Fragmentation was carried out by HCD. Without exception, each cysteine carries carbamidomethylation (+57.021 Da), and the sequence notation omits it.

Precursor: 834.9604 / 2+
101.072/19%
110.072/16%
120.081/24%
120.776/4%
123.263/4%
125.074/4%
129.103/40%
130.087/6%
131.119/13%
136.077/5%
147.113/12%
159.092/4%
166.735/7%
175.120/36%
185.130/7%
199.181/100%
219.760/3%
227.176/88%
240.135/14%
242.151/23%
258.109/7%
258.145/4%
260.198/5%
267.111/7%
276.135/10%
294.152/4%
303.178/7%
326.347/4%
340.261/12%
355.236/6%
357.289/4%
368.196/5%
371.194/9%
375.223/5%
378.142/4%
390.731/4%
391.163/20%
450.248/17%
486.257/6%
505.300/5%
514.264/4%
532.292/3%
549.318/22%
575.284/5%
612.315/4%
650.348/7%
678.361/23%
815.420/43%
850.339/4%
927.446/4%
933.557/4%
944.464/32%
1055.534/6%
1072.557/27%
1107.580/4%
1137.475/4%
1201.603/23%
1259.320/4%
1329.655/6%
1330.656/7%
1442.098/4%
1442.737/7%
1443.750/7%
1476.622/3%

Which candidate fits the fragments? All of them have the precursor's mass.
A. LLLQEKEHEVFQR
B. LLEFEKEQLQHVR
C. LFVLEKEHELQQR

Choice A, LLLQEKEHEVFQR. Matched ions (b and y): 13 for A, 4 for B and 2 for C.

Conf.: 0.99
Peaks accounted for: [(101.072, "imm Q"), (110.072, "imm H"), (120.081, "imm F"), (175.120, "y1"), (199.181, "a2"), (227.176, "b2"), (240.135, "internal EK-H2O"), (242.151, "internal LQ"), (258.109, "internal QE"), (258.145, "internal EK"), (267.111, "internal EH"), (276.135, "internal FQ"), (303.178, "y2"), (340.261, "b3"), (355.236, "internal LLQ"), (371.194, "internal LQE"), (450.248, "y3"), (532.292, "y4-NH3"), (549.318, "y4"), (678.361, "y5"), (815.420, "y6"), (944.464, "y7"), (1055.534, "y8-NH3"), (1072.557, "y8"), (1201.603, "y9"), (1329.655, "y10"), (1330.656, "y10 isotope"), (1442.737, "y11"), (1443.750, "y11 isotope")]